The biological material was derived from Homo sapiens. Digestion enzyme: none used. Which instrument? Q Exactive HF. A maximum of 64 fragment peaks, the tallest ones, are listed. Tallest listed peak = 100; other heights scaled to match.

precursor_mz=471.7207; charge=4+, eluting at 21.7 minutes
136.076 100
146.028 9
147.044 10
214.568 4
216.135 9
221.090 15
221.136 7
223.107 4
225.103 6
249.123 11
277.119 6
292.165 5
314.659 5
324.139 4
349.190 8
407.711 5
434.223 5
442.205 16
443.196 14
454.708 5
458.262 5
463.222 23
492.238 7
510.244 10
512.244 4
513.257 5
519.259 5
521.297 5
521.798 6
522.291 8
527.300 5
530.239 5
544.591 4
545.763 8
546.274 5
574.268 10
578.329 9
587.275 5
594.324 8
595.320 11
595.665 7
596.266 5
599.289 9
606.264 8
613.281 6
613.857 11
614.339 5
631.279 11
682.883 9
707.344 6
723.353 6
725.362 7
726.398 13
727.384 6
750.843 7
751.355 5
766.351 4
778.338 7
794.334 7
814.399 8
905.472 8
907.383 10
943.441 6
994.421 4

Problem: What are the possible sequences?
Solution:
#1 YNRGDSTFESKSYKMA (very strong, 99%)

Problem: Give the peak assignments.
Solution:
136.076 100 Y immonium
146.028 9 none
147.044 10 none
214.568 4 none
216.135 9 int SK
221.090 15 y2
221.136 7 none
223.107 4 none
225.103 6 none
249.123 11 int TF
277.119 6 int FE
292.165 5 int YK
314.659 5 none
324.139 4 none
349.190 8 y3
407.711 5 y7^2+
434.223 5 b3
442.205 16 none
443.196 14 int NRGD
454.708 5 none
458.262 5 none
463.222 23 y8-H2O^2+
492.238 7 int FESK
510.244 10 int SYKM
512.244 4 y4
513.257 5 none
519.259 5 none
521.297 5 none
521.798 6 none
522.291 8 none
527.300 5 none
530.239 5 none
544.591 4 none
545.763 8 y9^2+
546.274 5 y9^2+ 13C
574.268 10 y15^3+
578.329 9 none
587.275 5 y10-H2O^2+
594.324 8 none
595.320 11 none
595.665 7 none
596.266 5 y10^2+
599.289 9 y5
606.264 8 b5
613.281 6 none
613.857 11 none
614.339 5 none
631.279 11 y11-NH3^2+
682.883 9 none
707.344 6 none
723.353 6 none
725.362 7 none
726.398 13 none
727.384 6 y6
750.843 7 none
751.355 5 none
766.351 4 a7
778.338 7 none
794.334 7 b7
814.399 8 y7
905.472 8 none
907.383 10 none
943.441 6 y8
994.421 4 none